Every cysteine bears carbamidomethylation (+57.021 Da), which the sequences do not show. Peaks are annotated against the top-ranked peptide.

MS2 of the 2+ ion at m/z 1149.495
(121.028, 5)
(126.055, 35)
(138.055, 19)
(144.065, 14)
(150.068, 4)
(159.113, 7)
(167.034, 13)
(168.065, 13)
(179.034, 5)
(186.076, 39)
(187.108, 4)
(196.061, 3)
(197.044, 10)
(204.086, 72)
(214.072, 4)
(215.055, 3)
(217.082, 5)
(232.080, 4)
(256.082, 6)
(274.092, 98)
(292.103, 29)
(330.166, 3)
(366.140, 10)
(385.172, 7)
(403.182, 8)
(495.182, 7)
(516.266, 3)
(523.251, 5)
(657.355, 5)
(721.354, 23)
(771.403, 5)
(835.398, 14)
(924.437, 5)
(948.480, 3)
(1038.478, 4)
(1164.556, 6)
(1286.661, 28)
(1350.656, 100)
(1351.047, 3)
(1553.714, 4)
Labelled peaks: 523.25 (y4+) | 721.35 (y6+) | 835.40 (y7+) | 948.48 (y8+) | 1164.56 (y10+) | 187.11 (b2+) | 403.18 (b4+) | 516.27 (b5+) | 657.36 (y6-CH4SO+) | 771.40 (y7-CH4SO+) | 385.17 (b4-H2O+) | 159.11 (a2+) | 138.06 (HexNAc fragment) | 144.07 (HexNAc fragment) | 168.07 (HexNAc-2H2O) | 186.08 (HexNAc-H2O) | 204.09 (HexNAc) | 274.09 (NeuAc-H2O) | 292.10 (NeuAc) | 366.14 (HexHexNAc) | 1350.66 (Y0+) | 217.08 (internal SE) | 330.17 (internal SEI)
ID: SVSEINPTTQM[+15.9949]K, carrying O-linked sugar of composition HexNAc1Hex1NeuAc2 (+947.323 Da) at an undetermined site - 0.90
Observed mass: 2296.975 Da

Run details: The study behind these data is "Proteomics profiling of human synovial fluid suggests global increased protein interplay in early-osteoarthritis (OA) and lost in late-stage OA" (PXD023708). Material from Homo sapiens was analysed. The sample: material: synovial fluid; clinical group: knee osteoarthritis. enzyme=trypsin. Spectra from Q Exactive HF-X, fragmentation method HCD.